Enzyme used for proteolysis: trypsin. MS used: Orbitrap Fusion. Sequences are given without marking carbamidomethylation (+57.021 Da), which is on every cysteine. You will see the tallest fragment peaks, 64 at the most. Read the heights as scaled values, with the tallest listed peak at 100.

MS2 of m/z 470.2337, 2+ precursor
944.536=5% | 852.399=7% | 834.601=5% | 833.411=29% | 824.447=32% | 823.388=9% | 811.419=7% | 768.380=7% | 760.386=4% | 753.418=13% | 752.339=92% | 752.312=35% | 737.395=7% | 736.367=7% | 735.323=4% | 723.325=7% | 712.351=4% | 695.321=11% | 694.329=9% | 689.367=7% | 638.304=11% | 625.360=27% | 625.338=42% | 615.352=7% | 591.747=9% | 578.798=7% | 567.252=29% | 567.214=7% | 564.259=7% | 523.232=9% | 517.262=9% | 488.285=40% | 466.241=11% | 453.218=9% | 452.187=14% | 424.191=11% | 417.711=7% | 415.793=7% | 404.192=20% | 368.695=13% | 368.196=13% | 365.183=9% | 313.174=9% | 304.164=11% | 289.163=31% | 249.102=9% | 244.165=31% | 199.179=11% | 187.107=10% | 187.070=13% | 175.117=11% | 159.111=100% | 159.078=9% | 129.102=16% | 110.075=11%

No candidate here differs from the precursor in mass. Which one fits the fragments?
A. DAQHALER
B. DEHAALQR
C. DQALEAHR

A, which is DAQHALER.

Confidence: 0.99
Peak identities: a2 at 159.078, y1 at 175.117, b2 at 187.070, y2 at 304.164, y5^2 at 313.174, y6-H2O^2 at 368.196, y6-NH3^2 at 368.695, a4 at 424.191, b4 at 452.187, y4 at 488.285, b5 at 523.232, y5 at 625.338, y6-NH3 at 736.367, y7 at 824.447